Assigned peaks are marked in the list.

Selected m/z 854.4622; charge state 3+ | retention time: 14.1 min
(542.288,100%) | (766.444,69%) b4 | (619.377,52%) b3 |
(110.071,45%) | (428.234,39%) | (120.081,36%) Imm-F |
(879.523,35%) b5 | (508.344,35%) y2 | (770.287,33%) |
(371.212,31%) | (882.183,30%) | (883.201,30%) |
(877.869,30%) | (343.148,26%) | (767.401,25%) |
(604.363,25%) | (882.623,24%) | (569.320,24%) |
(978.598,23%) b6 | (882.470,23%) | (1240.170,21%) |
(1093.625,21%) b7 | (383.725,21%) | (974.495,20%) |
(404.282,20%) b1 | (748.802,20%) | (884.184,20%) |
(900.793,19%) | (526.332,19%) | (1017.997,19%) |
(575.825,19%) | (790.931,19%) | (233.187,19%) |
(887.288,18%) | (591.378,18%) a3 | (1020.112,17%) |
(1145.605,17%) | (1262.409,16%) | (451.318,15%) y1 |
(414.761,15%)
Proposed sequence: (tmtpro)-VSQFLVDGVC(cam)TVANC(cam)VGK(tmtpro)
Chance of being right: 90%
Mods: a TMTpro tag on the N-terminus, carbamidomethylation on C10, carbamidomethylation on C15 and a TMTpro tag on K18 | Calculated mass: 2560.3639 Da | Neutral mass: 2560.365 Da | Order not shown by the fragments: S2-Q3, G8-V16

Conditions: The sample was sourced from Homo sapiens. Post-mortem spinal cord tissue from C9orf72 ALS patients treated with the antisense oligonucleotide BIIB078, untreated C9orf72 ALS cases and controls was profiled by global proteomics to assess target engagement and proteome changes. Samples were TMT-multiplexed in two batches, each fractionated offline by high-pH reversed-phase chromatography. The sample: run type: fraction series; material: spinal cord tissue; extract: high-pH reversed-phase peptide fraction; fraction: 24. The sample was digested using trypsin. Data were collected with HCD fragmentation on Orbitrap Astral.